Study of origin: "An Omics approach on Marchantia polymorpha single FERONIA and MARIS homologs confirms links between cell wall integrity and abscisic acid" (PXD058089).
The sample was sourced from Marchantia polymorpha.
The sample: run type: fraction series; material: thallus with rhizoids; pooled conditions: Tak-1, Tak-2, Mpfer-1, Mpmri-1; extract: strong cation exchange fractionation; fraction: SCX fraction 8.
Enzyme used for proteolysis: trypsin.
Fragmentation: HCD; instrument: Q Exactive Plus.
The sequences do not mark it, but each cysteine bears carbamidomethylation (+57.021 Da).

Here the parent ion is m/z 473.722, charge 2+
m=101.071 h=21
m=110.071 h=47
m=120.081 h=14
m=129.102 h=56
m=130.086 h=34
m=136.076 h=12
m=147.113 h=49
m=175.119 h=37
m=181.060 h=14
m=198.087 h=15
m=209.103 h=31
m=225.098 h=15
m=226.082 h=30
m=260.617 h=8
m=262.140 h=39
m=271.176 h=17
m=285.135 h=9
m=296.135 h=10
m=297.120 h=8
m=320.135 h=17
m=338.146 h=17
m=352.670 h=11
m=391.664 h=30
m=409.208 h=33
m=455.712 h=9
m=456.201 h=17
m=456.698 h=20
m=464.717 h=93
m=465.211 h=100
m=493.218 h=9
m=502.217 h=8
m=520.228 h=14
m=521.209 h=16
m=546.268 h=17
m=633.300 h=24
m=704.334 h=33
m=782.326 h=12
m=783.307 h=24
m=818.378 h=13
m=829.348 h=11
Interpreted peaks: 147.11 -> y1 +K, 262.14 -> y2 +D, 409.21 -> y3 +F, 546.27 -> y4 +H, 633.30 -> y5 +S, 704.33 -> y6 +A, 352.67 -> y6 2+, 818.38 -> y7 +N, 129.10 -> y1-H2O, 130.09 -> y1-NH3, 225.10 -> b2-H2O, 226.08 -> b2-NH3, 296.14 -> b3-H2O, 297.12 -> b3-NH3, 520.23 -> b5-H2O, 521.21 -> b5-NH3, 260.62 -> b5-H2O 2+, 782.33 -> b7-H2O, 783.31 -> b7-NH3, 391.66 -> b7-H2O 2+, 101.07 -> a1, 464.72 -> precursor-H2O 2+, 465.21 -> precursor-NH3 2+, 285.14 -> int. HF, 110.07 -> H immonium, 120.08 -> F immonium
First choice: QNASHFDK, confident, 99%
Calculated mass: 945.4304 Da; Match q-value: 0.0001; Measured neutral mass: 945.429 Da